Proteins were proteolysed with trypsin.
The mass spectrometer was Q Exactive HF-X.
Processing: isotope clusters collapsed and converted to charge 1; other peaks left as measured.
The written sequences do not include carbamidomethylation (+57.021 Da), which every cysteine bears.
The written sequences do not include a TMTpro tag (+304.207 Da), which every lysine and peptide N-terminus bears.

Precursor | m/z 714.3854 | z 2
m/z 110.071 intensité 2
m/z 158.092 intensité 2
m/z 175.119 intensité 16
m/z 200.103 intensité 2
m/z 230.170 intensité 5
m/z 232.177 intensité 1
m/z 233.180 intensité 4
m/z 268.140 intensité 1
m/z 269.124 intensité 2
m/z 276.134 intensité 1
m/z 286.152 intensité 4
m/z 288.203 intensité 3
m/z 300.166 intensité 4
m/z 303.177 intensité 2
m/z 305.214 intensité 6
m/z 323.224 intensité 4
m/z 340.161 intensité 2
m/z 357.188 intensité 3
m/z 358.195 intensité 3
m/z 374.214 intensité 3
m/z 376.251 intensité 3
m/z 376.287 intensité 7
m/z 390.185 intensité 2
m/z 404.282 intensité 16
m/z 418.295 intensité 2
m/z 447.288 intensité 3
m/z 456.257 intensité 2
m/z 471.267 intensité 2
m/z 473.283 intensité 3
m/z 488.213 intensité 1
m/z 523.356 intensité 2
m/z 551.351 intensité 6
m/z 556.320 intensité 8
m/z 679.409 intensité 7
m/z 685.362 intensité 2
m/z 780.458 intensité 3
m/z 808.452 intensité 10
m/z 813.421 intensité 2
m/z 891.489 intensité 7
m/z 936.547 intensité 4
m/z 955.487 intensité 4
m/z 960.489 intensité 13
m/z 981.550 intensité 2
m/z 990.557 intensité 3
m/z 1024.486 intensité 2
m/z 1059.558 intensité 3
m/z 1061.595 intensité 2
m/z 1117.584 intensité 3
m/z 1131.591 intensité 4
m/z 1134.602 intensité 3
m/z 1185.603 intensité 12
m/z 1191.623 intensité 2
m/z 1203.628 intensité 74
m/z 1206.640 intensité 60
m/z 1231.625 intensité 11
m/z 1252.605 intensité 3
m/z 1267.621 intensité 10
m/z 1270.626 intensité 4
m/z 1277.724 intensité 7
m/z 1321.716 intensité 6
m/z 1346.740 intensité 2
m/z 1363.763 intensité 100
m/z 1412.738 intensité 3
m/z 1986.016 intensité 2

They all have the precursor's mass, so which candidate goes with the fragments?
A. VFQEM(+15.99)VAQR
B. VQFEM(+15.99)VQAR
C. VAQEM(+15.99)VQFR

A
Ion matches (b and y): 10 for A, 8 for B and 3 for C.

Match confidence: 0.99
Labelled peaks:
- 175.119: y1
- 404.282: b1
- 960.489: y8-CH4SO
- 808.452: b4
- 556.320: y5-CH4SO
- 679.409: b3
- 891.489: b5-CH4SO
- 376.287: a1
- 305.214: intact tag
- 551.351: b2
- 955.487: b5
- 286.152: y2-NH3
- 780.458: a4
- 990.557: b6-CH4SO
- 473.283: y4
- 374.214: y3
- 357.188: y3-NH3
- 813.421: y7-CH4SO
- 685.362: y6-CH4SO
- 1061.595: b7-CH4SO
- 158.092: y1-NH3
- 456.257: y4-NH3
- 523.356: a2
- 1024.486: y8
- 303.177: y2